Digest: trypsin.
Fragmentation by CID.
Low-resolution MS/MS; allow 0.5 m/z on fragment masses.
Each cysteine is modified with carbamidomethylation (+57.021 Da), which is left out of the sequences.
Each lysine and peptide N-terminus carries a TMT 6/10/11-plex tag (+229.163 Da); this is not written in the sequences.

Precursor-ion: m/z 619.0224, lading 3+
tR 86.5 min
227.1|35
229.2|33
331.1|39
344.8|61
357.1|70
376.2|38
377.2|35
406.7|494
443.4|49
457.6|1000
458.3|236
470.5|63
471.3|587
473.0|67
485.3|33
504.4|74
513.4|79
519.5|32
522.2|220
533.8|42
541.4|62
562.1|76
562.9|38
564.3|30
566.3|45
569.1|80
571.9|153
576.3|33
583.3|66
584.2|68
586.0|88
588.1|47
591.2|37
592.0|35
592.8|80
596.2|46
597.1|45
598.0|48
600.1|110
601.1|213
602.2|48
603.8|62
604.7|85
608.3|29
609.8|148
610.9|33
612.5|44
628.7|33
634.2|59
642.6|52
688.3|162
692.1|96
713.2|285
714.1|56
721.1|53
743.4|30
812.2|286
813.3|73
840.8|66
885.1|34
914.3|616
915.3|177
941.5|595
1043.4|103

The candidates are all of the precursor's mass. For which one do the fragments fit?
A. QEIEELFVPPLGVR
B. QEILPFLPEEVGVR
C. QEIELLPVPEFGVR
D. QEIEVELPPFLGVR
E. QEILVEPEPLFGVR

QEILVEPEPLFGVR, option E.

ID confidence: 99%
Interpreted peaks: 331.1 is y3, 406.7 is b5++, 457.6 is y8++, 471.3 is b6++, 522.2 is y9++, 571.9 is y10++, 584.2 is b8++, 591.2 is y5, 600.1 is b3, 688.3 is y6, 713.2 is b4, 714.1 is b4 isotope, 812.2 is b5, 813.3 is b5 isotope, 840.8 is b13++, 914.3 is y8, 915.3 is y8 isotope, 941.5 is b6, 1043.4 is y9